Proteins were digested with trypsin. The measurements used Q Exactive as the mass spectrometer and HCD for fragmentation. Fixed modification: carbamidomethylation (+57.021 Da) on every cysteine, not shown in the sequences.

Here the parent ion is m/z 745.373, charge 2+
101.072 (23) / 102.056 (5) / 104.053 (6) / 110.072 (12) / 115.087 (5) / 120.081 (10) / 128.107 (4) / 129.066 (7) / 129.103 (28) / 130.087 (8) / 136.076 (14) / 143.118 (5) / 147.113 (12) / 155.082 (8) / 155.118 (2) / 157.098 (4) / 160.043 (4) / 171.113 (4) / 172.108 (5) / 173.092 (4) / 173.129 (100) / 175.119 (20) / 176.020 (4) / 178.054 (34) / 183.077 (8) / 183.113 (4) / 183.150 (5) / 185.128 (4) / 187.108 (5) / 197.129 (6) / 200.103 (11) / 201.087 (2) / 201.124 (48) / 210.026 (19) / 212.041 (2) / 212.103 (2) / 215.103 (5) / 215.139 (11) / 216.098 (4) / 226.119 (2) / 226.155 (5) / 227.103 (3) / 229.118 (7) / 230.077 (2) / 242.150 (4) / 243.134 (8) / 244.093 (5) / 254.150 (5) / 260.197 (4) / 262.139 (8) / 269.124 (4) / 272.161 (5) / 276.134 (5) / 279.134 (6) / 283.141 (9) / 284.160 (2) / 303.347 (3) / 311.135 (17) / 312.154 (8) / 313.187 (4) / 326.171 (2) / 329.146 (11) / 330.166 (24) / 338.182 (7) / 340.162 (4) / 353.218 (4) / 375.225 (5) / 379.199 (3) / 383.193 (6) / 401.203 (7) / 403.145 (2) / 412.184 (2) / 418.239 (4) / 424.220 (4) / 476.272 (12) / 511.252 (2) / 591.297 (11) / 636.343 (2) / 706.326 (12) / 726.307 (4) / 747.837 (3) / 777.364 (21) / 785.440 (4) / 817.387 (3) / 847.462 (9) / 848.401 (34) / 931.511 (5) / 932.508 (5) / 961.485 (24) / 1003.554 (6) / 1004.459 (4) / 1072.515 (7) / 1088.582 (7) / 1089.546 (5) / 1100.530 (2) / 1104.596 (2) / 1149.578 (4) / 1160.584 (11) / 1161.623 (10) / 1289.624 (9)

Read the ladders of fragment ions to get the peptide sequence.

The precursor at m/z 745.373, charge 2+, has a neutral mass of 1488.731 Da.

y series read C-terminus first; origin at water plus a proton (19.018):
y1 147.113: +128.095 = K
y2 262.139: +115.026 = D
y3 375.225: +113.086 = L/I
y4 476.272: +101.047 = T
y5 591.297: +115.025 = D
y6 706.326: +115.029 = D
y7 777.364: +71.038 = A
y8 848.401: +71.037 = A
y9 961.485: +113.084 = L/I
y10 1089.546: +128.061 = Q
y11 1160.584: +71.038 = A
y12 1289.624: +129.040 = E
Going from the last y ion to the whole peptide (MH+): 200.11 = a mass that would fit L/I + S, or T + V

b ions read from the N-terminal end; the starting point is a proton (1.007):
b2 201.124: +200.117 = a mass that would fit L/I + S, or T + V
b3 330.166: +129.042 = E
b4 401.203: +71.037 = A

So far the sequence reads [gap 200.117]EAQLAADDTLDK, with masses in place of the unread parts. Leu and Ile weigh the same, so both are written L.

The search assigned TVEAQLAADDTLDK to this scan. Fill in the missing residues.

Gap 200.117 -> TV (200.116)
Peptide mass: 1488.731 Da (calculated).

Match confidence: very strong, 99%
Peak assignments: 101.072 (Q immonium), 102.056 (E immonium), 129.103 (y1-H2O), 130.087 (y1-NH3), 147.113 (y1), 172.108 (internal AQ-CO), 173.092 (internal EA-CO), 173.129 (a2), 183.077 (internal EA-H2O), 183.113 (b2-H2O), 185.128 (internal LA), 197.129 (internal TL-H2O), 200.103 (internal AQ), 201.087 (internal EA), 201.124 (b2), 215.139 (internal TL), 229.118 (internal VE), 242.150 (internal QL), 262.139 (y2), 311.135 (internal EAQ-H2O), 312.154 (b3-H2O), 313.187 (internal AQL), 329.146 (internal EAQ), 330.166 (b3), 375.225 (y3), 383.193 (b4-H2O), 401.203 (b4), 403.145 (internal ADDT), 476.272 (y4), 511.252 (b5-H2O), 591.297 (y5), 706.326 (y6), 777.364 (y7), 848.401 (y8), 961.485 (y9), 1072.515 (y10-NH3), 1089.546 (y10), 1160.584 (y11), 1289.624 (y12)